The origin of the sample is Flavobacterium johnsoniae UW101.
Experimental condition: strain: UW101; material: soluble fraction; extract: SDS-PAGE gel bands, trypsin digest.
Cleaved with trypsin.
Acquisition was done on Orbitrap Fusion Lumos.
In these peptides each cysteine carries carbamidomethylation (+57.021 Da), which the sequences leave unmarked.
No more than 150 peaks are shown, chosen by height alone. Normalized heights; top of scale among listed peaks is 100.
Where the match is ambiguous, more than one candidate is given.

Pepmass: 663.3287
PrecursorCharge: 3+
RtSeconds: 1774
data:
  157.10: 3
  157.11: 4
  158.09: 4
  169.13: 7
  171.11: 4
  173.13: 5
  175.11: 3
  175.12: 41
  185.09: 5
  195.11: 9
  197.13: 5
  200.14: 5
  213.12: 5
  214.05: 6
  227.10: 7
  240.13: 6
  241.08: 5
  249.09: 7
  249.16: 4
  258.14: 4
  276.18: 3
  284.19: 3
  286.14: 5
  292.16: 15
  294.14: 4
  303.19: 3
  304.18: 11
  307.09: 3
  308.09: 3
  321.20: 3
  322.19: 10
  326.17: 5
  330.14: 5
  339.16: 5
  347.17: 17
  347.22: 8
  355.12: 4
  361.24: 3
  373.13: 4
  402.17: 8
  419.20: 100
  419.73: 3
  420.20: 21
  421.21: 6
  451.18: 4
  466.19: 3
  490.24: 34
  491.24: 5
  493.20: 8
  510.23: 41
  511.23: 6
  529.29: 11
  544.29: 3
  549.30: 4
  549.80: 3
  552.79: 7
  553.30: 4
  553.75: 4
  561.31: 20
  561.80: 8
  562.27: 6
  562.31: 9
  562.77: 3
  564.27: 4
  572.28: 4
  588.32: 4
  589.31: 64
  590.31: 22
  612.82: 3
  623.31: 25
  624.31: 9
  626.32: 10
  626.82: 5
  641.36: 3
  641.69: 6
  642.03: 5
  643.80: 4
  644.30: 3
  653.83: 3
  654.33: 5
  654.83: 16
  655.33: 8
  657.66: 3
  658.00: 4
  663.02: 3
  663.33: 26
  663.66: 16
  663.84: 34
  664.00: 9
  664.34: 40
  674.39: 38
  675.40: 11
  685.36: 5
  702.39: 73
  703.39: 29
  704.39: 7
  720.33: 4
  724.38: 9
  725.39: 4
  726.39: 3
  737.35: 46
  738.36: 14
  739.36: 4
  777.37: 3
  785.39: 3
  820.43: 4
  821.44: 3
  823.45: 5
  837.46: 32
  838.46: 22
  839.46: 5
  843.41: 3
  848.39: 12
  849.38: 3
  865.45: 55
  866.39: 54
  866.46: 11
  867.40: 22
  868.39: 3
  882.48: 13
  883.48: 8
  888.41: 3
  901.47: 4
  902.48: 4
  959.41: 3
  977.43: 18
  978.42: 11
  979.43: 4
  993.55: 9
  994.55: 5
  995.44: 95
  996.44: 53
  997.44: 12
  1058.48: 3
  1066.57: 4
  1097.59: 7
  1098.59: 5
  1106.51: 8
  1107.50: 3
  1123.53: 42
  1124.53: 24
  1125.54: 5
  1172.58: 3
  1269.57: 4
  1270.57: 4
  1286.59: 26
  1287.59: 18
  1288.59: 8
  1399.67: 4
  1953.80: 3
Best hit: RFN(deam)AVIYKEENLYGDR
Est. probability: 0.99
Mods: deamidation on N3; Chemical formula: C89H134N24O28; Monoisotopic mass: 1986.9799 Da; Source protein: GldN (gldN, A5FIT1); Taxon: Flavobacterium johnsoniae; Measured neutral mass: 1986.964 Da; Residues whose order the peaks leave open: R1-F2, G14-D15
Peak assignments:
m/z 157.11: y1-18
m/z 158.09: y1-17
m/z 171.11: internal AV
m/z 175.12: y1
m/z 240.13: internal KE-18
m/z 258.14: internal KE
m/z 276.18: a2
m/z 284.19: internal AVI
m/z 286.14: internal N(deam)AV
m/z 292.16: internal YK
m/z 304.18: b2
m/z 330.14: y3-17
m/z 347.17: y3
m/z 355.12: internal EEN-18
m/z 373.13: internal EEN
m/z 402.17: b3-17
m/z 419.20: b3
m/z 420.20: b3 isotope
m/z 421.21: internal YKE
m/z 490.24: b4
m/z 491.24: b4 isotope
m/z 493.20: y4-17
m/z 510.23: y4
m/z 511.23: y4 isotope
m/z 552.79: b9-18^2
m/z 553.30: b9-18^2 isotope
m/z 553.75: y9-17^2
m/z 561.31: a5
m/z 561.80: b9^2
m/z 562.27: y9^2
m/z 562.31: a5 isotope
m/z 562.77: y9^2 isotope
m/z 572.28: b5-17
m/z 589.31: b5
m/z 590.31: b5 isotope
m/z 623.31: y5
m/z 624.31: y5 isotope
m/z 626.32: b10^2
m/z 626.82: b10^2 isotope
m/z 643.80: y10^2
m/z 644.30: y10^2 isotope
m/z 657.66: prec-17^3
m/z 663.33: prec^3
m/z 663.66: prec^3 isotope
m/z 664.00: prec^3 2nd isotope
m/z 674.39: a6
m/z 675.40: a6 isotope
m/z 685.36: b6-17
m/z 702.39: b6
m/z 703.39: b6 isotope
m/z 704.39: b6 2nd isotope
m/z 720.33: y6-17
m/z 737.35: y6
m/z 738.36: y6 isotope
m/z 739.36: y6 2nd isotope
m/z 785.39: y13^2
m/z 837.46: a7
m/z 838.46: a7 isotope
m/z 839.46: a7 2nd isotope
m/z 848.39: y7-18
m/z 865.45: b7
m/z 866.39: y7
m/z 866.46: b7 isotope
m/z 867.40: y7 isotope
m/z 868.39: y7 2nd isotope
m/z 977.43: y8-18
m/z 978.42: y8-18 isotope
m/z 979.43: y8-18 2nd isotope
m/z 993.55: b8
m/z 994.55: b8 isotope
m/z 995.44: y8
m/z 996.44: y8 isotope
m/z 997.44: y8 2nd isotope
m/z 1106.51: y9-17
m/z 1123.53: y9
m/z 1124.53: y9 isotope
m/z 1125.54: y9 2nd isotope
m/z 1269.57: y10-17
m/z 1270.57: y10-17 isotope
m/z 1286.59: y10
m/z 1287.59: y10 isotope
m/z 1288.59: y10 2nd isotope
m/z 1399.67: y11